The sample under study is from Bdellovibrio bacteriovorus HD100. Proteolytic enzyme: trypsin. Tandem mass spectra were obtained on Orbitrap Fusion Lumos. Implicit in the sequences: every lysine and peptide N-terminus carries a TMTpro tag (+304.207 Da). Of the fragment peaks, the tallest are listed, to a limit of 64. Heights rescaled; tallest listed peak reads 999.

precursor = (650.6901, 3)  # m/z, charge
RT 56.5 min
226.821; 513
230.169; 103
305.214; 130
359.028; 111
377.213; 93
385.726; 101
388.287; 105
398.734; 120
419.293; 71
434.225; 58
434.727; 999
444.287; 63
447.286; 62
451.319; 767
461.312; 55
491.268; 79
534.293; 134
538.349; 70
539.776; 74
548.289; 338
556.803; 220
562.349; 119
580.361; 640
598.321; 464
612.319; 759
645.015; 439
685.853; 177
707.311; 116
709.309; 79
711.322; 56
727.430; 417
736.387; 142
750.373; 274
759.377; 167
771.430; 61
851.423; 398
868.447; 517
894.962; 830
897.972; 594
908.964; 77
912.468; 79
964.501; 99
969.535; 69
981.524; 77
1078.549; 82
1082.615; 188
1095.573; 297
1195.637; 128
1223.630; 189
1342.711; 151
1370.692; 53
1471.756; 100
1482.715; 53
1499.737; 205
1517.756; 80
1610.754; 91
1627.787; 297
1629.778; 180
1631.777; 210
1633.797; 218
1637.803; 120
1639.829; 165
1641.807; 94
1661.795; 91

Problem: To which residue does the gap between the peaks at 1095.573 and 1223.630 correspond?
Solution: The residue mass of glutamine (Q) is 128.059, which matches the gap of 128.057.

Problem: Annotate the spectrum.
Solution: 305.21 = intact tag | 377.21 = b3^2+ | 434.73 = b4^2+ | 451.32 = y1 | 461.31 = b1 | 491.27 = b5^2+ | 539.78 = b6-17^2+ | 548.29 = b6^2+ | 562.35 = y2-18 | 580.36 = y2 | 612.32 = b7^2+ | 645.02 = prec-17^3+ | 685.85 = b8^2+ | 727.43 = y3 | 736.39 = b3-17 | 750.37 = b9^2+ | 851.42 = b4-17 | 868.45 = b4 | 964.50 = b5-17 | 969.54 = y5 | 981.52 = b5 | 1078.55 = b6-17 | 1082.62 = y6 | 1095.57 = b6 | 1195.64 = a7 | 1223.63 = b7 | 1342.71 = a8 | 1370.69 = b8 | 1482.72 = b9-17 | 1499.74 = b9

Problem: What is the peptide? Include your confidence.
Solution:
#1 RYEDLNQFEK, 99%

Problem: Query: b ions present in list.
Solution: b1, b3, b4, b5, b6, b7, b8 and b9.

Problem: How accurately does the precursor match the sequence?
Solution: Calc. m/z 650.6907, error -1.0 ppm.